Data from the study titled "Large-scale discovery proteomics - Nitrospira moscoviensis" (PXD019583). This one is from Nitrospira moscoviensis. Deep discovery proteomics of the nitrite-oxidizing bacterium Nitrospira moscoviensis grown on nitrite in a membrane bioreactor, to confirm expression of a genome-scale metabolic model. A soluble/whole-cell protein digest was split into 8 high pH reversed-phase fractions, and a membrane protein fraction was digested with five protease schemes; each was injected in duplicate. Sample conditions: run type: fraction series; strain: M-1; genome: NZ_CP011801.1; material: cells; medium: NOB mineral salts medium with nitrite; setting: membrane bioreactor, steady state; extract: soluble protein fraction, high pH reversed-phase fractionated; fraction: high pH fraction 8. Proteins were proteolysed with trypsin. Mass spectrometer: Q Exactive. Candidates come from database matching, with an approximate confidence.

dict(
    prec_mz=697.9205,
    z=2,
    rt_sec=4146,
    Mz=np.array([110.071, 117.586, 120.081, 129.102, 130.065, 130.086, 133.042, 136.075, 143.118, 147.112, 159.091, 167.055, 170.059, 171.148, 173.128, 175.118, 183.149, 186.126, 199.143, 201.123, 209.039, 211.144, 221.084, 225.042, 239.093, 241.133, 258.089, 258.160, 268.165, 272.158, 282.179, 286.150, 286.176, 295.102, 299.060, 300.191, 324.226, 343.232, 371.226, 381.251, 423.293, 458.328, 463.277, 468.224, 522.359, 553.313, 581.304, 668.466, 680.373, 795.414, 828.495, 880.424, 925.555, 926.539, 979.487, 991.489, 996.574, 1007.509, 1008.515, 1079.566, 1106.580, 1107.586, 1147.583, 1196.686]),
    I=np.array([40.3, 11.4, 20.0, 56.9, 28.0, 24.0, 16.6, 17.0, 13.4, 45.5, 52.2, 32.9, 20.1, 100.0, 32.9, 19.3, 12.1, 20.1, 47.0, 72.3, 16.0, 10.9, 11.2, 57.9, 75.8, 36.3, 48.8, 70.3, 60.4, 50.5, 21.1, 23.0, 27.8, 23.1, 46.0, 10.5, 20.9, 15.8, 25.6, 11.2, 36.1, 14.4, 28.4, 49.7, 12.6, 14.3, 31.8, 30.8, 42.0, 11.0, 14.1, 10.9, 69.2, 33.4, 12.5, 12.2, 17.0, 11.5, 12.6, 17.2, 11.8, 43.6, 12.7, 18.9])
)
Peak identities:
147.112,y1
458.328,y4
668.466,y6
828.495,y7
925.555,y8
463.277,y8(2+)
996.574,y9
1196.686,y11
199.143,b2
286.176,b3
129.102,y1-H2O
130.086,y1-NH3
268.165,b3-H2O
381.251,b4-H2O
171.148,a2
272.158,int. SLA
282.179,int. LAP
300.191,int. VSL
324.226,int. PIL
371.226,int. VSLA
423.293,int. PILV
468.224,int. PC[Carbamidomethyl]PI
522.359,int. PILVV
581.304,int. PC[Carbamidomethyl]PIL
680.373,int. PC[Carbamidomethyl]PILV
133.042,immonium C(cam)
Proposed sequence: VVSLAPC[Carbamidomethyl]PILVVK
Match confidence: 0.99
Mods: carbamidomethylation on C7
Formula: C65H115N15O16S
Monoisotopic mass: 1393.8367 Da
Error: -7.3 ppm
Explained intensity: 46%
Cleavages seen: 8 of 12
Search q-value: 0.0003
Protein's organism: Nitrospira moscoviensis
Order taken from the database: P8-I9, L10-V12